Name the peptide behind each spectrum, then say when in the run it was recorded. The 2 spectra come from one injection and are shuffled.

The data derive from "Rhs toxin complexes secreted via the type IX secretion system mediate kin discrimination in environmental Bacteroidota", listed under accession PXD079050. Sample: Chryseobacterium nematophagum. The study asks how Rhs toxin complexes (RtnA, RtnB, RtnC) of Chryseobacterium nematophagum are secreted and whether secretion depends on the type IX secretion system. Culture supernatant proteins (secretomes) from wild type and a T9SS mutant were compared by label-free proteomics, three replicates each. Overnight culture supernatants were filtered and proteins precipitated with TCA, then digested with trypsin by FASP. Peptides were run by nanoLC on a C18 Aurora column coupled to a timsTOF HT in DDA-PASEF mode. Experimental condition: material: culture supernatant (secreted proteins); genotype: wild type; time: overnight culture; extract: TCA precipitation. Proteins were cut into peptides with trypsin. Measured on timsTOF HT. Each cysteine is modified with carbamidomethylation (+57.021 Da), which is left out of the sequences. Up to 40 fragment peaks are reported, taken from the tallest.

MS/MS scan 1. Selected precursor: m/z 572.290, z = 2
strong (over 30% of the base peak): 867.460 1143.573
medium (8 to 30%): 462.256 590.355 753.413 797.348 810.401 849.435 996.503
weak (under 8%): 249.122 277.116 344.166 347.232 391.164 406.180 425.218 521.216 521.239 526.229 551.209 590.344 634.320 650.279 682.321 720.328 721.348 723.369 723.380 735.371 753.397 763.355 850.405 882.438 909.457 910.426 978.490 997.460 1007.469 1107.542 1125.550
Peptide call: FENYKDISK (99%)
Fragment matches: a2 249.122 | b2 277.116 | y3 347.232 | b3 391.164 | y4 462.256 | internal NYKD 521.239 | y5 590.355 | b5 682.321 | y6 753.413 | b6 797.348 | y7-H2O 849.435 | y7 867.460 | a7 882.438 | b7 910.426 | y8-H2O 978.490 | y8 996.503 | b8 997.460 | prec 1143.573
RT: 35.8 min

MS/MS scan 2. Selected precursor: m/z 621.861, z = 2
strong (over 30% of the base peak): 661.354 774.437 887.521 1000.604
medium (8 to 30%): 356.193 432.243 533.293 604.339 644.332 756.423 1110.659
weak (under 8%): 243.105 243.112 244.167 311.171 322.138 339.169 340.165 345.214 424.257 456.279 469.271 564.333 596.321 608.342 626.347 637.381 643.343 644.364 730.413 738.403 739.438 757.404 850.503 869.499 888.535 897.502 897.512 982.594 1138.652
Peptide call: NQIILQTSTPK (99%)
Fragment matches: b2 243.112 | y2 244.167 | b3-NH3 339.169 | y3 345.214 | b3 356.193 | y4 432.243 | internal ILQT 456.279 | y5 533.293 | y6-H2O 643.343 | y6-NH3 644.332 | y6 661.354 | y7-H2O 756.423 | y7-NH3 757.404 | y7 774.437 | y8 887.521 | y9-H2O 982.594 | y9 1000.604 | y10-H2O 1110.659
RT: 31.0 min